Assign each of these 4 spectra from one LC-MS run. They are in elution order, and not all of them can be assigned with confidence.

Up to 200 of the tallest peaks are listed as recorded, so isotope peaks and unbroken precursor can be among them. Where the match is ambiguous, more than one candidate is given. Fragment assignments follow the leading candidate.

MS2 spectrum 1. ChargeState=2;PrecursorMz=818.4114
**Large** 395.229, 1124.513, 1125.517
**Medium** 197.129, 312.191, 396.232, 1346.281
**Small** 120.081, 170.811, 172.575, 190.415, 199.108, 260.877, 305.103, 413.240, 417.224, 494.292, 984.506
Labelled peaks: 417.224 = y3, 1124.513 = y9, 199.108 = b2, 312.191 = b3, 413.240 = b4, 395.229 = b4-H2O, 494.292 = b5-H2O, 197.129 = int VP, 120.081 = immonium F, 396.232 = b4-H2O isotope, 1125.517 = y9 isotope
Top hit: (fo)-AVITVPAYFNDNQR
Reliability: low, 40%
Next best: n/a

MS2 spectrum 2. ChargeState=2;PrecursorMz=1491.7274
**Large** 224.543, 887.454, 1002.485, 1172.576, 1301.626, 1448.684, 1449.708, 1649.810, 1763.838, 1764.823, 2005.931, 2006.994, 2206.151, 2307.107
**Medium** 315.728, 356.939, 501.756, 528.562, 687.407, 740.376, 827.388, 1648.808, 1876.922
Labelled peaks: 740.376 = y6, 887.454 = y7, 1002.485 = y8, 1172.576 = y10, 1301.626 = y11, 1448.684 = y12, 1648.808 = y14, 1763.838 = y15, 1876.922 = y16, 2005.931 = y17, 2307.107 = y20, 1649.810 = y14 isotope
Top hit: TLSSSAQ(deam)TSIEIDSLFEGIDFYTSITR
Reliability: low, 45%
Next best: TLSSSAQTSIEIDSLFEGIDFYTSITR via the M+1 peak (low, 45%)
The 1 Da shift has two readings: isotope or deamidation.

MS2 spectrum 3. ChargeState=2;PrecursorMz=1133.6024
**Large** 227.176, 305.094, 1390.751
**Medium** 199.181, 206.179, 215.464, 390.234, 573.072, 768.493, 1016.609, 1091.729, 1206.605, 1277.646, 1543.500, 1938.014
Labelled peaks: 1206.605 = y10, 1277.646 = y11, 1390.751 = y12, 227.176 = b2, 390.234 = b3, 199.181 = a2
Top hit: IIYVDDGVLAFEVLEIVDDK via the M+1 peak
Reliability: fairly high, 90%
Next best: n/a

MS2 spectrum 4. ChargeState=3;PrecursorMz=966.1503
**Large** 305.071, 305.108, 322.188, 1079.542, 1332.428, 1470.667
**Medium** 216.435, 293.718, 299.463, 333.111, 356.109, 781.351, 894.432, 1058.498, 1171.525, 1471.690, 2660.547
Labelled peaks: 322.188 = y2, 781.351 = y6, 894.432 = y7, 1171.525 = y9, 1470.667 = y12, 1079.542 = b10
Top hit: SPLM(ox)STYLVAFVVGELNYIETNDFR via the M+2 peak
Reliability: fairly high, 90%
Next best: n/a

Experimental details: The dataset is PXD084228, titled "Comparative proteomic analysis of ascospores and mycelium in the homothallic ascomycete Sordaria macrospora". Organism of origin: Sordaria macrospora. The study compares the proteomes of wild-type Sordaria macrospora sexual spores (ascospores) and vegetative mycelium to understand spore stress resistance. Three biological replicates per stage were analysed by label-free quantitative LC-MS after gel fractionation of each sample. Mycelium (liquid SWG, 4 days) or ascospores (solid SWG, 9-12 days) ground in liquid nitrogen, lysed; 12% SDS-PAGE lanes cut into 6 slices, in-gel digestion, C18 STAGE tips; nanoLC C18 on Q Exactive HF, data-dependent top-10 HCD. Conditions of this sample: genotype: wild type; medium: SWG medium. Digestion protease: trypsin. Instrument: Q Exactive HF, HCD.